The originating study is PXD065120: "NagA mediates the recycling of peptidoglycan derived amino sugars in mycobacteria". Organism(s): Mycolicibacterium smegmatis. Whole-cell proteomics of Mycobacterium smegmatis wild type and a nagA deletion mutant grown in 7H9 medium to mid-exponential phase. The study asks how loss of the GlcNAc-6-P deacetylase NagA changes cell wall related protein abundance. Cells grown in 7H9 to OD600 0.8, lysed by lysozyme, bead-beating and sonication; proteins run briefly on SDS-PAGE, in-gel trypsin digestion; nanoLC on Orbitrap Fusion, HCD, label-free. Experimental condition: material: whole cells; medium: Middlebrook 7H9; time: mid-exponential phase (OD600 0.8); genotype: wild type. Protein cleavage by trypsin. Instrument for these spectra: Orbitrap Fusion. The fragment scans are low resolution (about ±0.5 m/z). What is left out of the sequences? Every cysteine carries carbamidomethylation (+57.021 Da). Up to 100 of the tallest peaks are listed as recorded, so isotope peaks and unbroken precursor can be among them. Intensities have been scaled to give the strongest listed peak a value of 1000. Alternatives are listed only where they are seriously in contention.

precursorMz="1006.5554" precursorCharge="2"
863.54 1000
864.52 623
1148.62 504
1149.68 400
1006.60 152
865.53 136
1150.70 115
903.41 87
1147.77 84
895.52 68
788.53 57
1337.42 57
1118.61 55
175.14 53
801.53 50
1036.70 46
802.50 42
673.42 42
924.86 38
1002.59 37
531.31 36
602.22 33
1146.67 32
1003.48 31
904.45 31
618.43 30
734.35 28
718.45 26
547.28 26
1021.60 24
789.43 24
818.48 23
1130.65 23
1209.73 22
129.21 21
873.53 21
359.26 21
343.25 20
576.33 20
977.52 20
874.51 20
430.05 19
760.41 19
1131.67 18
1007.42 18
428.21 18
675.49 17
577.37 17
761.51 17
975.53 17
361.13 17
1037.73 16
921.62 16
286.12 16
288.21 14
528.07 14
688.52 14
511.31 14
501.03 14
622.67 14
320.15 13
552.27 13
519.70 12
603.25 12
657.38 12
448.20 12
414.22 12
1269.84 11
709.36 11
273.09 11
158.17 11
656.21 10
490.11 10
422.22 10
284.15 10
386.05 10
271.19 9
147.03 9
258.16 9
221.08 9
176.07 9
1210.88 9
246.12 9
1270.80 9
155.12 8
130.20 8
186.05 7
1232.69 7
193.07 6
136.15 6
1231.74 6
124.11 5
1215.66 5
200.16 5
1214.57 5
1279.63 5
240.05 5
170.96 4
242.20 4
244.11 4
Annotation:
m/z 175.14: y1
m/z 359.26: y3
m/z 734.35: b6
m/z 863.54: b7
m/z 903.41: b8-NH3
m/z 1002.59: b9-NH3
m/z 1147.77: a10
m/z 864.52: b7 iso1
m/z 904.45: b8-NH3 iso1
Candidate: LLHRTIEGVREDYAALR (highly likely)
Molecular formula: C88H146N28O26; Monoisotopic mass: 2011.0963 Da; Precursor mass error: -0.0 ppm; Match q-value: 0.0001; Species: Mycolicibacterium smegmatis; Measured neutral mass: 2011.096 Da